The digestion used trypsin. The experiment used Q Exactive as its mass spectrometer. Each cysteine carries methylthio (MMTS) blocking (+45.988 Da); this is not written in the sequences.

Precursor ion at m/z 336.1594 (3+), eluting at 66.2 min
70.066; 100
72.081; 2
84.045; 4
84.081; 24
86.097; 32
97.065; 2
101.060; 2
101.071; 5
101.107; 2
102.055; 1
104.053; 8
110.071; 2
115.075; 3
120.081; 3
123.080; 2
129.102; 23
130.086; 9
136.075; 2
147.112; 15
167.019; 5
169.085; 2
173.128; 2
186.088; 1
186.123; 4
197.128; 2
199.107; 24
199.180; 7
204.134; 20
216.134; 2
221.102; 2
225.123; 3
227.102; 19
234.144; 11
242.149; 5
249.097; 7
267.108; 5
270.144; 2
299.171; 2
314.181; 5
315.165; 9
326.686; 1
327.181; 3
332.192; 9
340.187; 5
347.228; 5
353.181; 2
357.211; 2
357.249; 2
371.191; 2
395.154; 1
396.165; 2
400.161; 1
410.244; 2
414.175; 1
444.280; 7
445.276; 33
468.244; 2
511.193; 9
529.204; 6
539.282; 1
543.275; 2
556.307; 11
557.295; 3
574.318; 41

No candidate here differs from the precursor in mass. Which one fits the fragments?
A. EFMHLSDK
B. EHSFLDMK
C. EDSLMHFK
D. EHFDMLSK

EHFDMLSK, candidate D. Per candidate, the matched b and y ions number 1 for A, 2 for B, 1 for C and 6 for D.

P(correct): 99%
Peak identities: Imm-L/I (86.097), Imm-K-NH3 (84.081), y1-H2O+ (129.102), y1+ (147.112), y2+ (234.144), y1-NH3+ (130.086), b4-H2O+ (511.193), Imm-M (104.053), b2-H2O+ (249.097), b4+ (529.204), y3+ (347.228), b2+ (267.108), Imm-E-H2O (84.045), Imm-F (120.081), Imm-K (101.107), y2-H2O+ (216.134), Imm-H (110.071), b3-H2O+ (396.165), a1+ (102.055), b3+ (414.175), int HFD (400.161)